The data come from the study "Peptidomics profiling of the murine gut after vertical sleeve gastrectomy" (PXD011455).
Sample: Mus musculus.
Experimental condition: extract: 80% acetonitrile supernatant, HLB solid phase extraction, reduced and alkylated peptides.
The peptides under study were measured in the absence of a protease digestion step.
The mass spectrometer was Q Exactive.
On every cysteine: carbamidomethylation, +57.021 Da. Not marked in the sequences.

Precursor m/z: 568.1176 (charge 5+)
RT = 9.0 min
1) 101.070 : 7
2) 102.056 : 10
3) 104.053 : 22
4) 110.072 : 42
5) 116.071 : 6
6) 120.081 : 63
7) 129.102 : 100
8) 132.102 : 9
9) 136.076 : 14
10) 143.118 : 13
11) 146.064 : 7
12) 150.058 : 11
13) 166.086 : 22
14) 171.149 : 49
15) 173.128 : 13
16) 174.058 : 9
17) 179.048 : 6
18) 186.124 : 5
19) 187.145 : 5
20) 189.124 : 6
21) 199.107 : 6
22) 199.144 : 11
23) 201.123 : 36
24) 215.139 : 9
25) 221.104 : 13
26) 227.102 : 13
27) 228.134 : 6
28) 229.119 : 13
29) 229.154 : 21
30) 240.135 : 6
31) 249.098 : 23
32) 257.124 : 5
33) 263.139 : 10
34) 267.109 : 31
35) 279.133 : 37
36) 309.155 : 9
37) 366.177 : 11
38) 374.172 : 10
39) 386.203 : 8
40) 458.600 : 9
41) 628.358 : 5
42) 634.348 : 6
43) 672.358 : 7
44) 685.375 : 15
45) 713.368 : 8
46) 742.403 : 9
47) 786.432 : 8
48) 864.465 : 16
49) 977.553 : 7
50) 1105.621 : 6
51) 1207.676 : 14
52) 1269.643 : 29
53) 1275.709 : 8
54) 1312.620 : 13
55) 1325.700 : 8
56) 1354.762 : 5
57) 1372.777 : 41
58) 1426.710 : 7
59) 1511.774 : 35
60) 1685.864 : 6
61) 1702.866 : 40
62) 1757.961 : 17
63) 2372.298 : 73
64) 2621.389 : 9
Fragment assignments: {"y1 +F": 166.086, "y6": 864.465, "y7 +I": 977.553, "y8 +Q": 1105.621, "y10 +GL": 1275.709, "y11 +P": 1372.777, "y15": 1757.961, "y20": 2372.298, "b2 +VV": 199.144, "b21^2": 1207.676, "y11-18": 1354.762, "y12-18^2": 742.403, "y22-17": 2621.389, "a2": 171.149, "int. VEH": 366.177, "int. PEF": 374.172, "int. AGKE": 386.203, "imm(Q)": 101.070, "imm(E)": 102.056, "imm(H)": 110.072, "imm(F)": 120.081}
Candidate sequences:
1. VVEHPEFLKAGKEPGLQIWRVEKF (good)
Intensity explained: 40%
Bonds covered: 10 of 23
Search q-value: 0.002
Observed mass: 2835.552 Da
Residues the ladder does not order: E3-H4, P5-K9, A10-E13, G15-L16, W19-V21, E22-K23